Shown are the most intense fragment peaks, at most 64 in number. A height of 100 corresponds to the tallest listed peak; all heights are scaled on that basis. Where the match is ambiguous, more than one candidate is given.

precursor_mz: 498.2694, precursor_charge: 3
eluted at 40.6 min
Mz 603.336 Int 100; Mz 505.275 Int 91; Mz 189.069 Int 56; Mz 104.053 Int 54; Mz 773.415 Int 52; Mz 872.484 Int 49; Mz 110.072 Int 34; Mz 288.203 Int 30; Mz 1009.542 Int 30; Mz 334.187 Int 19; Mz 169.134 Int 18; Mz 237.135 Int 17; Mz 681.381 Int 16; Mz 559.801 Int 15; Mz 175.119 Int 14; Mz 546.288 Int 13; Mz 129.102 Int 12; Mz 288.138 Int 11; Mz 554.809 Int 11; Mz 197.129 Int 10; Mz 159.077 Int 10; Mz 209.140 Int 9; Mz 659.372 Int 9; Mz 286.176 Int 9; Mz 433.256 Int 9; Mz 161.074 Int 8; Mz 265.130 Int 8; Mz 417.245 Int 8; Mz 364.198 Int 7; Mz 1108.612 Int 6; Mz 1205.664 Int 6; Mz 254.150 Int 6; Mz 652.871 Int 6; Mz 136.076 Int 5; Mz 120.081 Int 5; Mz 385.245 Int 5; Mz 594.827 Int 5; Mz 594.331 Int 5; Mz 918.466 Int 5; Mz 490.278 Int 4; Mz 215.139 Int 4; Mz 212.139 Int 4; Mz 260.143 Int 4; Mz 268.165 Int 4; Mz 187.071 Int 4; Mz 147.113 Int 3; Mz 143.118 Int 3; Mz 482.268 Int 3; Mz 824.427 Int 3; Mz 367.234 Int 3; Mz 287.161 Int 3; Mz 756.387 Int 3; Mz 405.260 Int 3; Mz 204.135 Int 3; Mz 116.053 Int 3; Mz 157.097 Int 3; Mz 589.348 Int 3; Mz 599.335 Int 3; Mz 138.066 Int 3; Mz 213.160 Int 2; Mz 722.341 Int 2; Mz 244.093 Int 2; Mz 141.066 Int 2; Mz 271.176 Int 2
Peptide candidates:
  MGVPVHVNIEEIR (very strong, 99%)
Mods: none; Molecular formula: C65H109N19O19S; Calculated mass: 1491.7868 Da; Precursor mass error: -0.3 ppm; Explained intensity: 85%; Order not shown by the fragments: none
Annotation: 104.053 imm. M | 110.072 imm. H | 129.102 int GV-CO | 157.097 int GV | 161.074 a2 | 169.134 int VP-CO | 175.119 y1 | 189.069 b2 | 197.129 int VP | 209.140 int VH-CO | 237.135 int VH | 254.150 int GVP | 260.143 a3 | 271.176 y2-NH3 | 288.138 b3 | 288.203 y2 | 334.187 int PVH | 417.245 y3 | 433.256 int VPVH | 505.275 y8++ | 546.288 y4 | 554.809 y9++ | 594.331 y10-H2O++ | 594.827 y10-NH3++ | 603.336 y10++ | 652.871 y11++ | 659.372 y5 | 681.381 y12++ | 756.387 y6-NH3 | 773.415 y6 | 872.484 y7 | 1009.542 y8 | 1108.612 y9 | 1205.664 y10

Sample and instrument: The sample was sourced from Cupriavidus necator H16. The sample: strain: H16 (DSM 428); genome: GCA_000009285.2; material: whole cells; setting: chemostat steady state; medium: minimal medium, ammonium limitation (fructose carbon source); dilution rate: 0.25 per hour. The peptides result from digestion with trypsin. How were the spectra acquired? On Q Exactive HF, using HCD.